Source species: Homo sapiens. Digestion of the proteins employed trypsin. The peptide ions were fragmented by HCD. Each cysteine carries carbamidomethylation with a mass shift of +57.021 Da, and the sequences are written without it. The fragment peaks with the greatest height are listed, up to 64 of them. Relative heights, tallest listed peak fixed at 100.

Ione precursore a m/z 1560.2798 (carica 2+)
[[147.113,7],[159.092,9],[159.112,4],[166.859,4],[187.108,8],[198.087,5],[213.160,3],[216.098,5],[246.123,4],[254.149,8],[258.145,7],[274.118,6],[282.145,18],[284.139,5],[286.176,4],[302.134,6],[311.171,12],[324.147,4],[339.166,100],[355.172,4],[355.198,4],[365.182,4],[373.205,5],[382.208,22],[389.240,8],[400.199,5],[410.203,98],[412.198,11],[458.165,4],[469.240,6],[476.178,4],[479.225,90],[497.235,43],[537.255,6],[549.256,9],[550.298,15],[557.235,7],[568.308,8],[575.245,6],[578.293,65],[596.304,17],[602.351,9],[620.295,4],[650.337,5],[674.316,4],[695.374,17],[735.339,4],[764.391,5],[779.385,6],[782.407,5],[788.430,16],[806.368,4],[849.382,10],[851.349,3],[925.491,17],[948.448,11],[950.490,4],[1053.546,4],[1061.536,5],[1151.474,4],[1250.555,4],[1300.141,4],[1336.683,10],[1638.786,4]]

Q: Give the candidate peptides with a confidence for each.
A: (pyro)-QGLGASVVSWSDVIVACAPWQHWNVLEK [99%]

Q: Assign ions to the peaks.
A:
y1 147.11
imm W 159.09
int SV-CO 159.11
int SV 187.11
int GAS-H2O 198.09
int VI 213.16
int GAS 216.10
int SW-CO 246.12
a3 254.15
y2-H2O 258.15
int SW 274.12
b3 282.15
int PW 284.14
int SVV 286.18
int SDV 302.13
a4 311.17
int HW 324.15
b4 339.17
int SVVS 373.21
a5 382.21
y3 389.24
int WNV 400.20
b5 410.20
int PWQ 412.20
a6 469.24
int SWSD 476.18
b6-H2O 479.23
b6 497.24
int HWNV 537.26
int PWQH 549.26
a7 568.31
b7-H2O 578.29
b7 596.30
y5 602.35
b8 695.37
int PWQHW 735.34
b9-H2O 764.39
b9 782.41
y6 788.43
int PWQHWN 849.38
y7 925.49
y8 1053.55
y10 1336.68
y13 1638.79

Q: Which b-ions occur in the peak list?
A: b3, b4, b5, b6, b7, b8 and b9.

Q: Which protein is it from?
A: Integrin alpha-IIb (ITGA2B, P08514), residues 122 to 149.